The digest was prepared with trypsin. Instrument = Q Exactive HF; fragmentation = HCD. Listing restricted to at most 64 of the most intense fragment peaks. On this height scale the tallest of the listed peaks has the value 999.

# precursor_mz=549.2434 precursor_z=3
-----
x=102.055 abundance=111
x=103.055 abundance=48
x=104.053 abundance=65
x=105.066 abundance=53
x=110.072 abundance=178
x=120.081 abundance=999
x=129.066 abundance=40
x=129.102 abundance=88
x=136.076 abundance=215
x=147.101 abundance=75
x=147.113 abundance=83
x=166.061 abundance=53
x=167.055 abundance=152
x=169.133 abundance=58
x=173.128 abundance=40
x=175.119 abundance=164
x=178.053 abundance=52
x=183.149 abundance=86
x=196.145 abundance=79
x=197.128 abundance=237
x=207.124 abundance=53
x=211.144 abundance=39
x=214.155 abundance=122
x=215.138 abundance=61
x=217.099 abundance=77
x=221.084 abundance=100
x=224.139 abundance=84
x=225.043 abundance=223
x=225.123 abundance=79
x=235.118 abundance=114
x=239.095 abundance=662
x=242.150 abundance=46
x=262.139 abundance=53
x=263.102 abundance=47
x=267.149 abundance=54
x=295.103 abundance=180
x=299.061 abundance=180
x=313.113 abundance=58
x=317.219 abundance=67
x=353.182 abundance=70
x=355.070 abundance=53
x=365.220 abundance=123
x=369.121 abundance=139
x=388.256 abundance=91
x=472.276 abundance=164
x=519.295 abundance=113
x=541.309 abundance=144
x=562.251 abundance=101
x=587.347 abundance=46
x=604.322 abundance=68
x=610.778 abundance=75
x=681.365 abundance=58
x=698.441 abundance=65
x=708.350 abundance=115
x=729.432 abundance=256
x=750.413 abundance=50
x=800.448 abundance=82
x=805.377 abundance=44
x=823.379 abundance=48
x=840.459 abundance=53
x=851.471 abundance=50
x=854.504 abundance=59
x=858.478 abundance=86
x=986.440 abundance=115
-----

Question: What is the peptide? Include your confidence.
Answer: FDYPHYDC(cam)PLYR (confidence 99%)

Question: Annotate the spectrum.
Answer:
110.072: Imm-H
120.081: Imm-F
136.076: Imm-Y
175.119: y1+
263.102: b2+
562.251: y8++
610.778: y9++
708.350: y5+
823.379: y6+
986.440: y7+

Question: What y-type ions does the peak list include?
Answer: y1, y5, y6, y7, y8 and y9.

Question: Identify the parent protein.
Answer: AAA+ ATPase domain-containing protein (CHLRE_16g685450v5, A0A2K3CUR8), residues 4153 to 4164.

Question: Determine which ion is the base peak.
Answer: At m/z 120.081 the ion is Imm-F, which denotes the immonium ion of phenylalanine.

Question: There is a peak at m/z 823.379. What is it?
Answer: m/z: 823.379 | Ion: y6+ | Description: the last 6 residues (DCPLYR), charge 1+